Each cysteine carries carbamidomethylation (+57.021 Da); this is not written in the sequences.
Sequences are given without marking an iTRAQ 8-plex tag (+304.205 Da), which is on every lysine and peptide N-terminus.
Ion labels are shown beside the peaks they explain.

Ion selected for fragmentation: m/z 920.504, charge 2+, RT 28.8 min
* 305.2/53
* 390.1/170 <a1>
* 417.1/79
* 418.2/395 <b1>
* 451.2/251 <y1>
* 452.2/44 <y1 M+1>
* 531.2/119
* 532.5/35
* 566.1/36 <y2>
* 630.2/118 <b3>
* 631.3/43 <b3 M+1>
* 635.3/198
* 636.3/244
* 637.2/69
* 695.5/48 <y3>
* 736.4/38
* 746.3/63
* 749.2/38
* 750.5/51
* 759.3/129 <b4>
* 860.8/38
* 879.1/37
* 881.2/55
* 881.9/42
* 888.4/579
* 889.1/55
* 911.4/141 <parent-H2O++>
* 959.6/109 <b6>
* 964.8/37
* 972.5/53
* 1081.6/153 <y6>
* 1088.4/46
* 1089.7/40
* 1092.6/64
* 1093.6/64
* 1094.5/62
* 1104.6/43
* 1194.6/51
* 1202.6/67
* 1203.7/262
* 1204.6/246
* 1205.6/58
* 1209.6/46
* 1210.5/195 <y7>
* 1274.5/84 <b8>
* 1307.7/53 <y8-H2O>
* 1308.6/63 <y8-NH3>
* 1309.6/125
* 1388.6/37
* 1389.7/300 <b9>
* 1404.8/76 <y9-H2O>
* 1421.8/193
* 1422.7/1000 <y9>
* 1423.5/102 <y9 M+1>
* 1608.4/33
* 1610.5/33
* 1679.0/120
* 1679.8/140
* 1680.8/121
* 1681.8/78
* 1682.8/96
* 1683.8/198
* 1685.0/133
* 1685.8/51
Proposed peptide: IPDESLWEDK (99%)
Modifications: only the fixed ones
Molecular formula: C69[13C]14H130N18[15N]2O26
Monoisotopic mass: 1838.9876 Da
Matched intensity: 45%
Measured neutral mass: 1838.993 Da

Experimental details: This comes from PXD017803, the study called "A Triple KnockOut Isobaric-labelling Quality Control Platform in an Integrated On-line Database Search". organism=Saccharomyces cerevisiae. Yeast digests labelled with TMTpro following the SL-TMT protocol; analysed on Orbitrap Fusion/Fusion Lumos by real-time search SPS-MS3 or high-resolution MS2. The proteins underwent trypsin digestion. For these spectra the fragmentation method was CID. Fragment masses are of low resolution, good to about 0.5 m/z.